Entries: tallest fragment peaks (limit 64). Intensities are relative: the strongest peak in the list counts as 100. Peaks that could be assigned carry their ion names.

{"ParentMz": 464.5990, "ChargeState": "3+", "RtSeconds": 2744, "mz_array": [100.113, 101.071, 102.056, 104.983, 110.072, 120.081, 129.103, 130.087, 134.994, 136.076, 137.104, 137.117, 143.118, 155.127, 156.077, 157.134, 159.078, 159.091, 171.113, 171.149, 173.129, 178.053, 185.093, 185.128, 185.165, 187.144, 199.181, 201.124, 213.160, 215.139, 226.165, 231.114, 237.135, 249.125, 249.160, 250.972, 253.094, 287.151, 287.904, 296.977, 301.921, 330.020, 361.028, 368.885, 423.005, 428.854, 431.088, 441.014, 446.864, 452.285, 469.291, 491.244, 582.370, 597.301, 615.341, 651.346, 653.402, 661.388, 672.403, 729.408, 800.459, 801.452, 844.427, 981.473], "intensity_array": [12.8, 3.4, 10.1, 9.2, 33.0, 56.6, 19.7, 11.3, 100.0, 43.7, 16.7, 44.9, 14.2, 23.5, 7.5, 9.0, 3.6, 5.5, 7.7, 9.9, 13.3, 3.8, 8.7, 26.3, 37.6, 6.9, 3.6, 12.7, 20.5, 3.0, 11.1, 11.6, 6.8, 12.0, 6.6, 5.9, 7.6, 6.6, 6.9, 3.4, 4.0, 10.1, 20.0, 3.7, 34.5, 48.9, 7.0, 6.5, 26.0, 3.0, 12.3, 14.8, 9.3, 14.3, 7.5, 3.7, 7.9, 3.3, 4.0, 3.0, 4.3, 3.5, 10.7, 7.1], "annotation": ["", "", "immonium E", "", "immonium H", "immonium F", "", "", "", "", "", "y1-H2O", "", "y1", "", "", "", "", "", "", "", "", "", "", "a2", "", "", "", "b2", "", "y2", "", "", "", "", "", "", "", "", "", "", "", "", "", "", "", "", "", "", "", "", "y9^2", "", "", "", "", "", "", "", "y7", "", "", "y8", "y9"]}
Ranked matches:
* VLVVHDGFEGLAK(+8.01): 0.70
* another sequence or form: 0.30
Neutral mass: 1390.775 Da

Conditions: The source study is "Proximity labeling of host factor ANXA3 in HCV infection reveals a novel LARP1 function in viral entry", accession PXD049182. SILAC-labeled Huh7.5 cells, biotin labeling, streptavidin pull-down of mixed light/heavy lysates, SDS-PAGE and in-gel trypsin digestion; nanoAcquity C18 60 min gradient, Q Exactive DDA top15 HCD. Conditions of this sample: organism: Homo sapiens; hepatitis C virus; strain: Huh7.5; material: cell lysate streptavidin pull-down; extract: biotinylated proteins, streptavidin enrichment, in-gel trypsin digest. Digestion protease: trypsin. Instrument: Q Exactive; fragmentation: HCD.